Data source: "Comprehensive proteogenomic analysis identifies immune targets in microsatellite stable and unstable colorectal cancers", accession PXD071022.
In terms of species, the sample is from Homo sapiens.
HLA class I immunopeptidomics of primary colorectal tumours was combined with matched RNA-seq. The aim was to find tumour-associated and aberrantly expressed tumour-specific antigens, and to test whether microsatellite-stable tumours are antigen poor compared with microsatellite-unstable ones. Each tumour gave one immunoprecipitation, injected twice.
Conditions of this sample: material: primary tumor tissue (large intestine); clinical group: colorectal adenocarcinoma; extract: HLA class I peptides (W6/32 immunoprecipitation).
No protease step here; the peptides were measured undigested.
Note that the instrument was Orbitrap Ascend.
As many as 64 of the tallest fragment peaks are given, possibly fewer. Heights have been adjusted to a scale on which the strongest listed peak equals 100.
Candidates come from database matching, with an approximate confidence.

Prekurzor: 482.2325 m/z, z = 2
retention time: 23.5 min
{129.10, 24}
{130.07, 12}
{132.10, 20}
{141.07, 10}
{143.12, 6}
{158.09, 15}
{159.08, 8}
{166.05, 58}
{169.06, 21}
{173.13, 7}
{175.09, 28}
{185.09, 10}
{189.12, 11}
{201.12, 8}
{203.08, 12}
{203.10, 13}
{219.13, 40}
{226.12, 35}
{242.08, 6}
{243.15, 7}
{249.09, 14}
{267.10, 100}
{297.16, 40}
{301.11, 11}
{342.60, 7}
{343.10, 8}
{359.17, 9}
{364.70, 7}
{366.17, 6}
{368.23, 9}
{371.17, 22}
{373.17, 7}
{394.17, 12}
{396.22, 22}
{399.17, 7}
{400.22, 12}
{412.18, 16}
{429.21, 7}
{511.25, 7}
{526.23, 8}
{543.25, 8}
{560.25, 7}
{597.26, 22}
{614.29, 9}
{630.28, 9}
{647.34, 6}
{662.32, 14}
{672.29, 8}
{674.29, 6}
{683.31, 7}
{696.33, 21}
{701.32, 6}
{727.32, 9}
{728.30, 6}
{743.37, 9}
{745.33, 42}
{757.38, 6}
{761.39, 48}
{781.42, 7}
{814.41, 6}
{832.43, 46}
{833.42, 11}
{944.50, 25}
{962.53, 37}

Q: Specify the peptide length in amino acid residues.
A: 9 residues in total.

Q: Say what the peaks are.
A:
132.10: y(1)
175.09: a(2)
201.12: y(2)-H2O
203.08: b(2)
219.13: y(2)
301.11: internal DNA
373.17: b(7)^2+
560.25: b(5)
647.34: y(6)
674.29: b(6)
727.32: b(7)-H2O
728.30: b(7)-NH3
743.37: y(7)-H2O
745.33: b(7)
761.39: y(7)
814.41: y(8)-H2O

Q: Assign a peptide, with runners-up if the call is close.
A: MANKDNASL - 99%

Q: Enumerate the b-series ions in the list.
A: b2, b5, b6 and b7.

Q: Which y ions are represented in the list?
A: y1, y2, y6 and y7.

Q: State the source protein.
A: CCAAT/enhancer-binding protein zeta (CEBPZ, Q03701), residues 1002 to 1010.